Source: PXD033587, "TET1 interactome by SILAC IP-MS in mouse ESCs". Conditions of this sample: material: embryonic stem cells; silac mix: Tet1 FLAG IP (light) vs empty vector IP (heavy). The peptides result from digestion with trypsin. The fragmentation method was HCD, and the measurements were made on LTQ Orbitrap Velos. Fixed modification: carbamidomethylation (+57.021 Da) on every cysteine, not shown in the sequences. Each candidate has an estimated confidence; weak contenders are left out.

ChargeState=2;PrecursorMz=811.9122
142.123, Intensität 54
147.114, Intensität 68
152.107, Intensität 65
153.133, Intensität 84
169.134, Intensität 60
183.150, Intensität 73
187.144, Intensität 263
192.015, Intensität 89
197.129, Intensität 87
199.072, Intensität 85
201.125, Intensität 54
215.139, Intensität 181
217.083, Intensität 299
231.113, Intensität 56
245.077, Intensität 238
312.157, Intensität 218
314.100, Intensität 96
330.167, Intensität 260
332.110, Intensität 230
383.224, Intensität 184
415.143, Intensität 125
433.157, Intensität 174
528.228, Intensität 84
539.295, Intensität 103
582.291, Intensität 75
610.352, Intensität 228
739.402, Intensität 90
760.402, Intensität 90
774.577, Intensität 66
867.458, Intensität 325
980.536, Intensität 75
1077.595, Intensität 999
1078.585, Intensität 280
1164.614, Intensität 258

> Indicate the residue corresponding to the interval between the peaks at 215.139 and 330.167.
The peaks are 115.028 apart, matching aspartate (D) with residue mass 115.027.

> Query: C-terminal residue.
Lysine (K)

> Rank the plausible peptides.
#1 LTDESPIQENLTEK[Label:13C(6)] 99%

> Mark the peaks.
1077.60 = y9 | 867.46 = y7 | 217.08 = int. TD | 187.14 = a2 | 330.17 = b3 | 1164.61 = y10 | 245.08 = int. DE | 332.11 = int. DES | 610.35 = y5 | 312.16 = b3-H2O | 383.22 = y3 | 215.14 = b2 | 433.16 = int. TDES | 539.30 = y9++ | 314.10 = int. DES-H2O | 739.40 = y6 | 197.13 = b2-H2O | 199.07 = int. TD-H2O | 153.13 = y1 | 528.23 = b5-H2O | 980.54 = y8 | 582.29 = int. PIQEN